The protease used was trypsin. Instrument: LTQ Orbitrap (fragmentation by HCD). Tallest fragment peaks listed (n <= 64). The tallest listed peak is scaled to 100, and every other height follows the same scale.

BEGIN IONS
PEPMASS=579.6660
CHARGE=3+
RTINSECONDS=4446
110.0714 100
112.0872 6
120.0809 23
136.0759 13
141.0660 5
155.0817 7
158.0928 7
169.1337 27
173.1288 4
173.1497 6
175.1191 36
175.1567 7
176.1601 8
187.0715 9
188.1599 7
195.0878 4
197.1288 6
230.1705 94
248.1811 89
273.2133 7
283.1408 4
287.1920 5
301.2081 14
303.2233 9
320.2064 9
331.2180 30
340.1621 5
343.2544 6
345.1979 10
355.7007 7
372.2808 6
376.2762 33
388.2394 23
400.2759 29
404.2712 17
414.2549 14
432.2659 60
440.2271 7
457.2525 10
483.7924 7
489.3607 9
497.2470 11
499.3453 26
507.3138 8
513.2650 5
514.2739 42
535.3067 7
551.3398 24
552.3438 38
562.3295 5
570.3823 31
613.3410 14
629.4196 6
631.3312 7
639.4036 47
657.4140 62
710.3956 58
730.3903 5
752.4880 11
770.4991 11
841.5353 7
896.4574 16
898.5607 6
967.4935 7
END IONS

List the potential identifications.
[TMT6plex]-AVVASLAGEPVGPGQR
Conf.: 0.99

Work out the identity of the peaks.
112.0872 (imm R-17), 158.0928 (y1-17), 175.1191 (y1), 230.1705 (cleaved tag), 273.2133 (a1), 283.1408 (int. PGQ), 301.2081 (b1), 340.1621 (int. GPGQ), 355.7007 (y7^2+), 372.2808 (a2), 400.2759 (b2), 440.2271 (y4-17), 457.2525 (y4), 497.2470 (y5-17), 499.3453 (b3), 514.2739 (y5), 570.3823 (b4), 613.3410 (y6), 629.4196 (a5), 639.4036 (b5-18), 657.4140 (b5), 710.3956 (y7), 752.4880 (b6-18), 770.4991 (b6), 841.5353 (b7), 896.4574 (y9), 898.5607 (b8), 967.4935 (y10)

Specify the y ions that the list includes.
y1, y4, y5, y6, y7, y9 and y10.

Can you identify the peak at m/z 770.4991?
m/z 770.4991 corresponds to b6, i.e. the first 6 residues (AVVASL), charge 1+.

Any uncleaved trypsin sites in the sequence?
No missed sites.

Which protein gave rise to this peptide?
Arrestin domain-containing protein 2 (ARRDC2, Q8TBH0), residues 238 to 253.